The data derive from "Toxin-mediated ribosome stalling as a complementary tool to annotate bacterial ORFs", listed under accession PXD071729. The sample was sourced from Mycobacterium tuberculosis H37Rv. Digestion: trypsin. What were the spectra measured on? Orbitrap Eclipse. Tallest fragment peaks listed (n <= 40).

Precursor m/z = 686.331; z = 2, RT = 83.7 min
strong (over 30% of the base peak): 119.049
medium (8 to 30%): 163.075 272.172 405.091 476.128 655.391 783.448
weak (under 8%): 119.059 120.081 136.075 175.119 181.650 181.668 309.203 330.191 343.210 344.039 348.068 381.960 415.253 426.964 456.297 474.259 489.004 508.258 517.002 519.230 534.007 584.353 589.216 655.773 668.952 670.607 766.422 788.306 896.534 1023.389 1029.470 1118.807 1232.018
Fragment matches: 175.119 is y1 +R, 272.172 is y2 +P, 343.210 is y3 +A, 456.297 is y4 +L, 584.353 is y5 +Q, 655.391 is y6 +A, 783.448 is y7 +Q, 896.534 is y8 +I, 348.068 is b3 +C[+39.9949]M[+15.9949]G, 405.091 is b4 +G, 476.128 is b5 +A, 589.216 is b6 +I, 788.306 is b8 +QA, 766.422 is y7-NH3
Candidate: C[+39.9949]M[+15.9949]GGAIQAQLAPR
How sure: 0.75
Not ruled out: another sequence or form - 0.25